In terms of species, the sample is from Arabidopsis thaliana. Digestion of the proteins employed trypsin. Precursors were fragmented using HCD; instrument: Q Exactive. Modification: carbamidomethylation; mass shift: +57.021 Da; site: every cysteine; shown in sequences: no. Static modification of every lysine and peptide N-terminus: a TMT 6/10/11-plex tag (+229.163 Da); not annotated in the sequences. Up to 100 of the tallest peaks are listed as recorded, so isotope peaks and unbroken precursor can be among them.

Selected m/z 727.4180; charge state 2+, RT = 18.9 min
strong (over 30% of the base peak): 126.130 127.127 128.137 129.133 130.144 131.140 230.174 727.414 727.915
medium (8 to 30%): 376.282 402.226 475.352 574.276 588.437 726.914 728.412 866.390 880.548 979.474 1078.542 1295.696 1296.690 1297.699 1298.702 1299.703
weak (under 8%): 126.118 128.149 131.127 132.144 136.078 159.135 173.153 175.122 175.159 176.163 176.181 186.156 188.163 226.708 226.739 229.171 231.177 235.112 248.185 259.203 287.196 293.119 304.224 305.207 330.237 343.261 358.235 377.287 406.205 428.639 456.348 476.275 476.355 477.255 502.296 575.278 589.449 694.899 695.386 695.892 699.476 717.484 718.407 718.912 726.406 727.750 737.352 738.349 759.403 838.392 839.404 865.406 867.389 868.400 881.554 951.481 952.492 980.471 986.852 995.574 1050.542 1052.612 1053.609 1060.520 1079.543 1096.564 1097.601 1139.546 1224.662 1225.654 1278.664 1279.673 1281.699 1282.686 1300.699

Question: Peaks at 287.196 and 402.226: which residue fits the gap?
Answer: Spacing 115.030 -> aspartate (D), residue mass 115.027.

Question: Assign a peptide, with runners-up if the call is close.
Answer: GDGDYELVK, confident

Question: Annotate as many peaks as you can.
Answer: reporter ion at 126.118, reporter ion at 126.130, reporter ion at 127.127, reporter ion at 128.137, reporter ion at 129.133, reporter ion at 130.144, reporter ion at 131.140, reporter ion 13C at 132.144, Y immonium at 136.078, tag ion at 230.174, tag ion 13C at 231.177, a1 at 259.203, b1 at 287.196, int. YE at 293.119, y1 at 376.282, y1 13C at 377.287, b2 at 402.226, int. YEL at 406.205, y2 at 475.352, y2 13C at 476.355, b4 at 574.276, b4 13C at 575.278, y3 at 588.437, y3 13C at 589.449, y4-H2O at 699.476, y4 at 717.484, parent-H2O^2 at 718.407, parent-H2O^2 13C at 718.912, parent^2 at 727.414, parent^2 13C at 727.915, parent^2 13C2 at 728.412, a6 at 838.392, a6 13C at 839.404, b6 at 866.390, b6 13C at 867.389, b6 13C2 at 868.400, y5 at 880.548, y5 13C at 881.554, a7 at 951.481, a7 13C at 952.492, b7 at 979.474, b7 13C at 980.471, y6 at 995.574, a8 at 1050.542, y7 at 1052.612, y7 13C at 1053.609, b8 at 1078.542, b8 13C at 1079.543

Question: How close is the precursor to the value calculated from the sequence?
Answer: Theory gives m/z 727.4006; the error is then +23.9 ppm.

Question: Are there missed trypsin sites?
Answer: Missed sites: 0.

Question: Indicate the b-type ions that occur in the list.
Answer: b1, b2, b4, b6, b7 and b8.